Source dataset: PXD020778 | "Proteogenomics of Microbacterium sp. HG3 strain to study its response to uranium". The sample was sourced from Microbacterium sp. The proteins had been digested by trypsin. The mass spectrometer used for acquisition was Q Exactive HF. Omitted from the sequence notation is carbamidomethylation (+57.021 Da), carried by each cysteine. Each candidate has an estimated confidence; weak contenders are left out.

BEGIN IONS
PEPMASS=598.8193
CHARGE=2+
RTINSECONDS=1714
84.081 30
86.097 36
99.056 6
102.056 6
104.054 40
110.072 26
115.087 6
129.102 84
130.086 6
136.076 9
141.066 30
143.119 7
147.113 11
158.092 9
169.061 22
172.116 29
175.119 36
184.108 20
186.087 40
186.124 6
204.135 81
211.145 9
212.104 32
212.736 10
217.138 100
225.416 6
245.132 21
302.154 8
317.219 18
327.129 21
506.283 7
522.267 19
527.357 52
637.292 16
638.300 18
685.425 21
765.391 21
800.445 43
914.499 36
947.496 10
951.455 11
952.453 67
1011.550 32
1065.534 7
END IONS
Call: ANPNDGTPLIGK 99%
Elemental formula: C51H85N15O18 | Monoisotopic mass: 1195.6197 Da | Precursor error: +3.6 ppm | Backbone bonds with an ion: 8 of 11 | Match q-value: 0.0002
Peak labels: imm. K-NH3 (84.081), imm. L/I (86.097), y1-H2O (129.102), y1-NH3 (130.086), y1 (147.113), a2 (158.092), b2-NH3 (169.061), b2 (186.087), y2-H2O (186.124), y2 (204.135), y3 (317.219), int. PND (327.129), y10++ (506.283), y5 (527.357), y7 (685.425), y8 (800.445), y9 (914.499), y10 (1011.550)
Apparently also in the isolation window: MLGEKDFAER [z=2] - y1 (175.119), b2 (245.132), b3 (302.154), y4 (522.267), y5 (637.292), y6 (765.391), y8 (951.455)